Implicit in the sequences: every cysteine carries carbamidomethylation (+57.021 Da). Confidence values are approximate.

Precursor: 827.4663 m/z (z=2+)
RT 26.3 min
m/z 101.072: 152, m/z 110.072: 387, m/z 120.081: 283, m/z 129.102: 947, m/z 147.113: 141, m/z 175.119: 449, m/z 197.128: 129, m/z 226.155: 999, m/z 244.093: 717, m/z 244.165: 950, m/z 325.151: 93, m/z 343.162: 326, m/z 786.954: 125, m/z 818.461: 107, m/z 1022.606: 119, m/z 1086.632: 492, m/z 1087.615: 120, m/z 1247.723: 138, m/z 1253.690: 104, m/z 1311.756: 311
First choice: QDVPKPVLTSVM[Oxidation]VPK [good]
Theoretical neutral mass: 1652.9171 Da
Precursor mass error: +0.6 ppm
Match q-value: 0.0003
Observed mass: 1652.918 Da
Residues the ladder does not order: Q1-D2, P4-K5, P6-V13
Peak labels:
* 101.07 = a1
* 129.10 = y1-H2O
* 147.11 = y1
* 197.13 = internal-VP
* 226.16 = y2-H2O
* 244.09 = b2
* 244.17 = y2
* 325.15 = b3-H2O
* 343.16 = b3
* 818.46 = precursor-H2O++
* 1086.63 = y10
* 1311.76 = y12

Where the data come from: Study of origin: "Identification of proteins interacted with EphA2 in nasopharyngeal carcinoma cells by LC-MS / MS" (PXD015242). Species: Homo sapiens. Sample conditions: strain: 5-8F nasopharyngeal carcinoma cell line; material: cell lysate; health: nasopharyngeal carcinoma; extract: anti-EphA2 co-immunoprecipitate, SDS-PAGE in-gel tryptic digest. Cleaved with trypsin. Measured on Q Exactive (HCD).